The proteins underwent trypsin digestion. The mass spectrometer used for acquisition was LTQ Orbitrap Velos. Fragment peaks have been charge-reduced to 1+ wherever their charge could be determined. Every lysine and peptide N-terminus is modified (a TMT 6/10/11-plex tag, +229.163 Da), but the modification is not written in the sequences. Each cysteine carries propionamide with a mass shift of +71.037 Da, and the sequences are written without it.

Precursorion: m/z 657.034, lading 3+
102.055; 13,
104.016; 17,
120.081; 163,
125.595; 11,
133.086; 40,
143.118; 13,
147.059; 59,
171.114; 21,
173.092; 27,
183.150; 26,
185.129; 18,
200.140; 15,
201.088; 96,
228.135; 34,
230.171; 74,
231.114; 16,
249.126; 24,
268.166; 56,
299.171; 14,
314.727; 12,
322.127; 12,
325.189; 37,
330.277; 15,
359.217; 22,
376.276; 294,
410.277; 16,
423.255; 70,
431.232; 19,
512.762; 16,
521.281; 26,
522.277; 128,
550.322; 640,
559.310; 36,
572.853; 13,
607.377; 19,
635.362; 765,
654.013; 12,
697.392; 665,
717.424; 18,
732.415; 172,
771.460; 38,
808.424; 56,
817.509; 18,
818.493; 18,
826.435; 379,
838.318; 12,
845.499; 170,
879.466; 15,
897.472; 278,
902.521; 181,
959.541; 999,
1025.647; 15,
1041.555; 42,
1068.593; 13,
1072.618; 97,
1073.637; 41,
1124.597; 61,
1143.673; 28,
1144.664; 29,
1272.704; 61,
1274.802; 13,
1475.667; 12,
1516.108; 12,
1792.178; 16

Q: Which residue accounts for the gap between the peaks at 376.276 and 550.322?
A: Difference 174.046, in line with cysteine (C) with propionamide (residue mass 174.046).

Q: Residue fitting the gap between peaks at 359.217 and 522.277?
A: They sit 163.060 apart, and that matches tyrosine (Y) (residue mass 163.063).

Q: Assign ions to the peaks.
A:
- y1, 376.276
- y2, 550.322
- y3, 697.392
- y4, 826.435
- y5, 897.472
- y8, 1124.597
- b1, 359.217
- b2, 522.277
- b3, 635.362
- b4, 732.415
- b5, 845.499
- b6, 902.521
- b7, 959.541
- b8, 1072.618
- b9, 1143.673
- b10, 1272.704
- y4-H2O, 808.424
- y5-H2O, 879.466
- a5, 817.509
- internal IG-CO, 143.118
- internal IG, 171.114
- internal AE-CO, 173.092
- internal LA, 185.129
- internal AE, 201.088
- internal IGG, 228.135
- internal PIG, 268.166
- internal GGLA, 299.171
- internal PIGG, 325.189
- Imm-E, 102.055
- Imm-F, 120.081
- tag ion, 230.171

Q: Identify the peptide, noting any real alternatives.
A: EYLPIGGLAEFCK (very strong, 99%)

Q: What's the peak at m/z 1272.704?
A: m/z 1272.704 is b10: the first 10 residues (EYLPIGGLAE), charge 1+.

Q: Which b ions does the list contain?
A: b1, b2, b3, b4, b5, b6, b7, b8, b9 and b10.

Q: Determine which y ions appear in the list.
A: y1, y2, y3, y4, y5 and y8.

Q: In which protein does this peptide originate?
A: Aspartate aminotransferase, mitochondrial (Got2, P05202), residues 95 to 107.